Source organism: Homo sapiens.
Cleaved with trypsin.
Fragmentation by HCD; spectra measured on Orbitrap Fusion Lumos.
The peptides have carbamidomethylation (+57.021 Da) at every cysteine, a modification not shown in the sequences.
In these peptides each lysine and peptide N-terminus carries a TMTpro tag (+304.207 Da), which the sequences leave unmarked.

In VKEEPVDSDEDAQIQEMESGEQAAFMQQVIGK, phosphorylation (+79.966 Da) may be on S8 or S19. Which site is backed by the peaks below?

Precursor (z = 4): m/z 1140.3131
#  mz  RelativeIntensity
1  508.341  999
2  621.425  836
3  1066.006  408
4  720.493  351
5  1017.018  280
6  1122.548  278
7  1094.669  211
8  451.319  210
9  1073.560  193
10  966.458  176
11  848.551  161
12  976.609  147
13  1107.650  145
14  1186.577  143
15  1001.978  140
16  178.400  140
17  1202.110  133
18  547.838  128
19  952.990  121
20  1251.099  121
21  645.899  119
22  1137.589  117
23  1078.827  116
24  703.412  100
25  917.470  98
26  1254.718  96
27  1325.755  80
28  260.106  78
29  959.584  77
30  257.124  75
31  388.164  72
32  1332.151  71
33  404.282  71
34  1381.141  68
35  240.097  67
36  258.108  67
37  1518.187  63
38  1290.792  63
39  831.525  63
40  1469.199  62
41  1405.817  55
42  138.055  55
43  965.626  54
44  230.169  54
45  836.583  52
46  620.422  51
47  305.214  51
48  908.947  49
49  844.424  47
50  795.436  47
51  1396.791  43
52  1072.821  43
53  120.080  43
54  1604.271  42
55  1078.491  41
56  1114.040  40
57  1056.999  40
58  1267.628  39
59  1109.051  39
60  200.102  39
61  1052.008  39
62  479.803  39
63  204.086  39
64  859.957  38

The modified residue is S8: VKEEPVDS[+79.9663]DEDAQIQEMESGEQAAFMQQVIGK. Take b11^2+ at 966.458, b13^2+ at 1066.006 and b14^2+ at 1122.548: this evidence fits S8 and not S19.

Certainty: high, 99%
Ion assignments: 451.319 y1 | 508.341 y2 | 621.425 y3 | 720.493 y4 | 848.551 y5 | 976.609 y6 | 1107.650 y7 | 1254.718 y8 | 1325.755 y9 | 1396.791 y10 | 404.282 b1 | 836.583 b2 | 965.626 b3 | 1094.669 b4 | 547.838 b4^2+ | 1290.792 b6 | 645.899 b6^2+ | 1405.817 b7 | 703.412 b7^2+ | 844.424 b9^2+ | 908.947 b10^2+ | 966.458 b11^2+ | 1001.978 b12^2+ | 1066.006 b13^2+ | 1122.548 b14^2+ | 1186.577 b15^2+ | 1251.099 b16^2+ | 1381.141 b18^2+ | 831.525 y5-NH3 | 959.584 y6-NH3 | 795.436 b9-H3PO4^2+ | 859.957 b10-H3PO4^2+ | 917.470 b11-H3PO4^2+ | 952.990 b12-H3PO4^2+ | 1017.018 b13-H3PO4^2+ | 1056.999 b13-H2O^2+ | 1073.560 b14-H3PO4^2+ | 1114.040 b14-NH3^2+ | 1137.589 b15-H3PO4^2+ | 1202.110 b16-H3PO4^2+ | 1267.628 b17-H3PO4^2+ | 1332.151 b18-H3PO4^2+ | 200.102 int. AQ | 240.097 int. QE-H2O | 257.124 int. QQ | 258.108 int. QE | 260.106 int. MQ | 388.164 int. MQQ | 120.080 immonium F | 305.214 tag ion